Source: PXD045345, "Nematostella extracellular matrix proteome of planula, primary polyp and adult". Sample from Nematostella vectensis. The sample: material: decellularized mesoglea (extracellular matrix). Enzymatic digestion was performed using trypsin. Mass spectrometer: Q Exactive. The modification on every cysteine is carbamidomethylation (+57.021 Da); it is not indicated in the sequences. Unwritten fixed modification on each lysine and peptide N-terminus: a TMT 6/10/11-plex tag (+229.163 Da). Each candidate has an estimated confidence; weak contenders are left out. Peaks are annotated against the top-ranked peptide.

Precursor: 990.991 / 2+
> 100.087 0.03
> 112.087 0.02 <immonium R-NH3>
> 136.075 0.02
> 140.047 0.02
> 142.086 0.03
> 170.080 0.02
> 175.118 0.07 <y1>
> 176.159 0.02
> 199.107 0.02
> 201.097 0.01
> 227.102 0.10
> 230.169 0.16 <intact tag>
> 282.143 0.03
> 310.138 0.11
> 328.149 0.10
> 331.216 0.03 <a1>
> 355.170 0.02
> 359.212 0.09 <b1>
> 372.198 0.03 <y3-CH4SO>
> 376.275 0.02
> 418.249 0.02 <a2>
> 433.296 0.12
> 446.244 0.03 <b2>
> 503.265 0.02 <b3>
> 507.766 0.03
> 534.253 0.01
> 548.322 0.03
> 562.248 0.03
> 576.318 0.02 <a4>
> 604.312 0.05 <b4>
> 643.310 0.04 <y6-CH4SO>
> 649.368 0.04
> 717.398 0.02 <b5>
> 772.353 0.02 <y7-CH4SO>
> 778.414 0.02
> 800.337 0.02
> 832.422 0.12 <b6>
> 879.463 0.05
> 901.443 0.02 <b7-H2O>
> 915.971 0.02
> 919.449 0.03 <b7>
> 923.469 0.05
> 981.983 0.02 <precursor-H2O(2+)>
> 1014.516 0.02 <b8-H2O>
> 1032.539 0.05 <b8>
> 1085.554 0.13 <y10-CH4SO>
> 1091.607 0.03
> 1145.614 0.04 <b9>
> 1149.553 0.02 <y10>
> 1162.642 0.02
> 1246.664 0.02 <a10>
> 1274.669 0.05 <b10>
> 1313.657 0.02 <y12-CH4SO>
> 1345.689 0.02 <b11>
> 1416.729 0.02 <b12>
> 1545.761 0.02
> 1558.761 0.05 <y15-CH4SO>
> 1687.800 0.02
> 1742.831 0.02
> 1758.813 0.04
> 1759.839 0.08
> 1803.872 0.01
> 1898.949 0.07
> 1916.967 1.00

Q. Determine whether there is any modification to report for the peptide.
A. Yes. Present: oxidation on M15.

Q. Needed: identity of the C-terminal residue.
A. Arginine [R].

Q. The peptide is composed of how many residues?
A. Number of residues: 16.

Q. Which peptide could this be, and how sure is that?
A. ESGTLDSLIEAAENM[+15.9949]R
Conf.: 99%
Runners-up: none close

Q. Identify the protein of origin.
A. Coatomer subunit beta' (NEMVEDRAFT_v1g239070, A7RL77), residues 843 to 858.

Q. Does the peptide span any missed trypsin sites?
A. None were missed.

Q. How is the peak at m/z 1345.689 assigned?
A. At m/z 1345.689 the ion is b11, which denotes the first 11 residues (ESGTLDSLIEA), charge 1+.

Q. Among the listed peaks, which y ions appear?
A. y1 and y10.